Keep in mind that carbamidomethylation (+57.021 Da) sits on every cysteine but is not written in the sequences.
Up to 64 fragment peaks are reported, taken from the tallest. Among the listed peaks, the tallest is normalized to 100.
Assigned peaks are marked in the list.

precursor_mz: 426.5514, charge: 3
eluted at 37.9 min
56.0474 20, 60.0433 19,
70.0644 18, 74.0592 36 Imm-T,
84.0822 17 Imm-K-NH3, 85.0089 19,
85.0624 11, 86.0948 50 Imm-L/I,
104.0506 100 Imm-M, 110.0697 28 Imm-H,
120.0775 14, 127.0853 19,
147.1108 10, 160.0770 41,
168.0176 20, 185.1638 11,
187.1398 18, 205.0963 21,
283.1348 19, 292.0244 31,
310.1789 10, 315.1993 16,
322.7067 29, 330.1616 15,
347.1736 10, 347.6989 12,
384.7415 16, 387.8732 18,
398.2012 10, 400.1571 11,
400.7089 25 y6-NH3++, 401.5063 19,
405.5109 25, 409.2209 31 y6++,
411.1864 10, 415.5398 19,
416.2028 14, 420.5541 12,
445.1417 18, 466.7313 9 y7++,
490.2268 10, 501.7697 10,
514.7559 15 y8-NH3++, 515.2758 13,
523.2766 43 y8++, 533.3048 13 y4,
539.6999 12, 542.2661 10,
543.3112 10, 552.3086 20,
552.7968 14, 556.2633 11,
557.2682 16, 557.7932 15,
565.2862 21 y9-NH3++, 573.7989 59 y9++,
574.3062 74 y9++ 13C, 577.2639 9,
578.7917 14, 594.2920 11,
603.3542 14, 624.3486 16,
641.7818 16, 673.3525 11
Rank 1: MTLDFHTNKK[+43.0058]
Estimated confidence: 75%
Other possibilities: MTLDFHTNK[+43.0058]K, 10%
Positional isomers that this scan does not fully resolve.

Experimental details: Derived from Morus alba. Proteolysis: trypsin. For these measurements the instrument was 6550 iFunnel Q-TOF LC/MS and fragmentation was done by CID.